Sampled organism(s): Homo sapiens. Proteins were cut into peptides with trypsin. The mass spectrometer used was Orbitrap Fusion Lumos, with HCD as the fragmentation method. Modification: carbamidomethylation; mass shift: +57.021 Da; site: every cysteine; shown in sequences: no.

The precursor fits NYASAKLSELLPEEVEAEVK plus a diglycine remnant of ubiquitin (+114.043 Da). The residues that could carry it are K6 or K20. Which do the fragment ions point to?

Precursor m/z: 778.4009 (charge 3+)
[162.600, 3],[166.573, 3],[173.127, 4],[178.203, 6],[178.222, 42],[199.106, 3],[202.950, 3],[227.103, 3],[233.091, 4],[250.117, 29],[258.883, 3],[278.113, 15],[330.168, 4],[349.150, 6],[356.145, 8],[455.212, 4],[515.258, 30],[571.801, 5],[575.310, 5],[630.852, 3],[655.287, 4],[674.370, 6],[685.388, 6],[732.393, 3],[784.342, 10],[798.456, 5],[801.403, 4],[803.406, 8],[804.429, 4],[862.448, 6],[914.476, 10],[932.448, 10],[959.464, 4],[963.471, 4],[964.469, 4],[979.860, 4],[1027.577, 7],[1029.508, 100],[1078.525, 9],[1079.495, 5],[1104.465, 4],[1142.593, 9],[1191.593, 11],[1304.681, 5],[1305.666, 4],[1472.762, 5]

The peptide is NYASAK[+114.0429]LSELLPEEVEAEVK; the site is K6. ion(s): y9++ at 515.258, y9 at 1029.508 and b10 at 1191.593 | fits: K6 | does not fit: K20.

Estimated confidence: almost certain
Interpreted peaks:
674.370 y6
803.406 y7
932.448 y8
1029.508 y9
515.258 y9++
1142.593 y10
571.801 y10++
278.113 b2
349.150 b3
862.448 b7
1191.593 b10
1304.681 b11
250.117 a2
199.106 int PE-CO
227.103 int PE
330.168 int LSE
356.145 int PEE
455.212 int PEEV